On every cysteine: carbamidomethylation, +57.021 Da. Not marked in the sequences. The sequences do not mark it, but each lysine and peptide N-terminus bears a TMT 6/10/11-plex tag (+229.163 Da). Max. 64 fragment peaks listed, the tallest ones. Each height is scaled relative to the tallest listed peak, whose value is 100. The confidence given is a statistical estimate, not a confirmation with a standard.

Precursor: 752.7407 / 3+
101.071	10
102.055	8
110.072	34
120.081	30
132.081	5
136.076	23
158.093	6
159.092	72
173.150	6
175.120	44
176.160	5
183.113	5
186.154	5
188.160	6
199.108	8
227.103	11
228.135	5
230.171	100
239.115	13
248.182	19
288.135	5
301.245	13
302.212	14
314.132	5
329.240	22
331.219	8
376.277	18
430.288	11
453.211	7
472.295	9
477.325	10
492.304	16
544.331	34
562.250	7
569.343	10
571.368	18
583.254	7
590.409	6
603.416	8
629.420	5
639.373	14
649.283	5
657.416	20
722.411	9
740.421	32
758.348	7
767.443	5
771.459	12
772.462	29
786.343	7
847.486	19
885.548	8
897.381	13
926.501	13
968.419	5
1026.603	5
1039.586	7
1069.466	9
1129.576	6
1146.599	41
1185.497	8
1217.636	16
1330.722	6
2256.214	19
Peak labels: 175.120 y1 +R, 603.416 y3 +KA, 302.212 y3^2, 847.486 y5 +ED, 1146.599 y8 +PSD, 1217.636 y9 +A, 1330.722 y10 +L, 329.240 b1 +V, 492.304 b2 +Y, 639.373 b3 +F, 740.421 b4 +T, 926.501 b5 +W, 1039.586 b6 +L, 158.093 y1-17, 1129.576 y8-17, 722.411 b4-18, 301.245 a1, 2256.214 precursor, 288.135 internal-TW, 544.331 internal-DKA, 102.055 imm(E), 120.081 imm(F), 136.076 imm(Y), 159.092 imm(W), 230.171 intact tag
Candidate sequences:
#1 VYFTWLAPSDEDKAR (confidence 99%)
Modified residues: only the fixed ones
Elemental formula: C99[13C]8H160N22[15N]2O29
Calculated mass: 2255.1992 Da
Precursor mass error: +0.5 ppm
Share of listed intensity explained: 60%
Precursor neutral mass: 2255.200 Da

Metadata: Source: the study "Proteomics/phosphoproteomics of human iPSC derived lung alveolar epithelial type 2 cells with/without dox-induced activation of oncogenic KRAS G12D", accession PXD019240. Species: Homo sapiens. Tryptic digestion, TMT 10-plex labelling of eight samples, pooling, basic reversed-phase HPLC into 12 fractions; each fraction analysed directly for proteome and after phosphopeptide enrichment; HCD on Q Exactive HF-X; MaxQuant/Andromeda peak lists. Sample details: strain: iPSC line with NKX2-1 GFP and SFTPC tdTomato reporters; material: iPSC-derived alveolar epithelial type 2 cells; genotype: doxycycline-inducible KRAS G12D in AAVS1; extract: whole proteome; tmt mix: doxycycline vs vehicle. Proteins were cut into peptides with trypsin. These spectra were measured on Q Exactive HF-X. The software merged each recognised isotope cluster into one peak at charge 1.